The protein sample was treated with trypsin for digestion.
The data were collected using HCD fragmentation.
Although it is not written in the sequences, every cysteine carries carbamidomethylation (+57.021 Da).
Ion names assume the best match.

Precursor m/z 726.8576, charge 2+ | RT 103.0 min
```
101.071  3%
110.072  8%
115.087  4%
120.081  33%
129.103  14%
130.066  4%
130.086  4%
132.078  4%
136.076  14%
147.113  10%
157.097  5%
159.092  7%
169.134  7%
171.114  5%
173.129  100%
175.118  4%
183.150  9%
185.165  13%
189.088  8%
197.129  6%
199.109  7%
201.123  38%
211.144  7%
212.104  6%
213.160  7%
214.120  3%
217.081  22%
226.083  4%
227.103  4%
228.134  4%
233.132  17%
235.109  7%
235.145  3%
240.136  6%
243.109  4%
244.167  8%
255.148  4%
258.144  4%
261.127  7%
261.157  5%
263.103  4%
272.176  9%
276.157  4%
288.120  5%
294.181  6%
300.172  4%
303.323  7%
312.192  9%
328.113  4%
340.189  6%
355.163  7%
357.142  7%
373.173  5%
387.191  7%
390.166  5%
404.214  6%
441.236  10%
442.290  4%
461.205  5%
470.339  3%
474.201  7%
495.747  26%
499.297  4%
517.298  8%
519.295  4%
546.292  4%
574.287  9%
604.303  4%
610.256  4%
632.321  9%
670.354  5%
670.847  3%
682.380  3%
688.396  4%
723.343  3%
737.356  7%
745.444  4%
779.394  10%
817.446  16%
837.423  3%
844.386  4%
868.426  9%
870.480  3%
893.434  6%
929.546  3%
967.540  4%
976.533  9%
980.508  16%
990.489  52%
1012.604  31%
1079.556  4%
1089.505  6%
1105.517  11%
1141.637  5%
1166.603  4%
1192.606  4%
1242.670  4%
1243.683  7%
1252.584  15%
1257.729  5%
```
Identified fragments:
Imm-Q: 101.071
Imm-F: 120.081
y1-H2O: 129.103
y1-NH3: 130.086
y1: 147.113
a2: 173.129
b2: 201.123
y2-H2O: 258.144
y2: 276.157
y3-NH3: 387.191
y3: 404.214
internal FDPN: 474.201
y8^2: 495.747
y4: 517.298
y5: 632.321
y6: 779.394
y7: 893.434
y8: 990.489
y9: 1105.517
y10: 1252.584
Best candidate: SIFDPNFDLQEK
How sure: 99%
Close rivals: -
Molecular formula: C66H97N15O22
Calculated mass: 1451.6933 Da
Share of listed intensity explained: 41%
Cleavages seen: 10 of 11